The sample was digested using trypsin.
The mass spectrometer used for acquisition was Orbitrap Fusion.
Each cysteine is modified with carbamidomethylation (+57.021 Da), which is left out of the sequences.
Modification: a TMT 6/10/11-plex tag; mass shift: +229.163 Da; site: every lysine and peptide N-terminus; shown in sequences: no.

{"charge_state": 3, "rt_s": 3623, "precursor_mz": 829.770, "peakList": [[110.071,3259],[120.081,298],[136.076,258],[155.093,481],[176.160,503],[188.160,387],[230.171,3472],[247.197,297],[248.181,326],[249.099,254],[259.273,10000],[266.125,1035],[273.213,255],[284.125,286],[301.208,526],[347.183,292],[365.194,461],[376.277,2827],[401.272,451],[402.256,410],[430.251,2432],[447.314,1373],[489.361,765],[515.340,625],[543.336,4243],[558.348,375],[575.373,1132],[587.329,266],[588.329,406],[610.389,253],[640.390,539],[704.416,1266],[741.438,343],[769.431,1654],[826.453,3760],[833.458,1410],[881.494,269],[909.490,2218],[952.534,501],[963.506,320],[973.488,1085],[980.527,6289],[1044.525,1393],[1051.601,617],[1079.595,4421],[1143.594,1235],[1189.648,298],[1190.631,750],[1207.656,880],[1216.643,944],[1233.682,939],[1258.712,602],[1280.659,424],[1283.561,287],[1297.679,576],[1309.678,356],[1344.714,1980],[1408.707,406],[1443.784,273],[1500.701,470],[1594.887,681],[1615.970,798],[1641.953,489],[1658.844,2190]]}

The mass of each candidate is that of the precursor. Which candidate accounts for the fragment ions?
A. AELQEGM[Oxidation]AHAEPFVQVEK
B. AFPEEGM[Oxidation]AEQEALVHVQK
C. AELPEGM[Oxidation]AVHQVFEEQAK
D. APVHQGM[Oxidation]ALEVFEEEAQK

AELPEGM[Oxidation]AVHQVFEEQAK, labeled C. Matched b and y fragment ions: 4 for A, 2 for B, 21 for C and 5 for D.

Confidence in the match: 0.99
Peak identities: y1 376.277; y2 447.314; y3 575.373; y4 704.416; y5 833.458; y6 980.527; y7 1079.595; y8 1207.656; y9 1344.714; y10 1443.784; b1 301.208; b2 430.251; b3 543.336; b4 640.390; b5 769.431; b6 826.453; b7 973.488; b8 1044.525; b9 1143.594; b10 1280.659; b11 1408.707; y3-NH3 558.348; y6-NH3 963.506; y8-H2O 1189.648; y8-NH3 1190.631; b7-CH4SO 909.490; a1 273.213; a2 402.256; a3 515.340; a5 741.438; internal-HQ 266.125; internal-PEG 284.125; internal-VHQ 365.194; immonium H 110.071; immonium F 120.081; intact tag 230.171